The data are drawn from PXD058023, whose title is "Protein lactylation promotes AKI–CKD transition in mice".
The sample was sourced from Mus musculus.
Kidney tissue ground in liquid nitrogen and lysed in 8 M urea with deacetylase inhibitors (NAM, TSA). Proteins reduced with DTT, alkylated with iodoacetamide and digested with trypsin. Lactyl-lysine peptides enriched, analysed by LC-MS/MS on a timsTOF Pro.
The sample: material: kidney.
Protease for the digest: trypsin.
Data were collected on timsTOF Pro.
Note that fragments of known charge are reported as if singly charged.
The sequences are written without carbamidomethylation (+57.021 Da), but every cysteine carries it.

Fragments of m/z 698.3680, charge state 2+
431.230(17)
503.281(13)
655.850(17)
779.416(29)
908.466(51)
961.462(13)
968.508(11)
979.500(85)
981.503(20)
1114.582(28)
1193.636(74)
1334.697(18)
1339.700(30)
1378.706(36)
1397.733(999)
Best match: TTK(+86.04)AESAWLFR [90%]
Modified residues: hydroxyisobutyrylation on K3
Elemental formula: C64H98N16O19
Calculated mass: 1394.7194 Da
Matched intensity: 18%
Protein: Sodium/hydrogen exchanger 6 (Slc9a6, A1L3P4)
Protein's organism: Mus musculus
Order taken from the database: S6-W8, L9-R11
Peak annotations: 779.42: y6, 908.47: y7, 961.46: b8, 979.50: y8, 1193.64: y9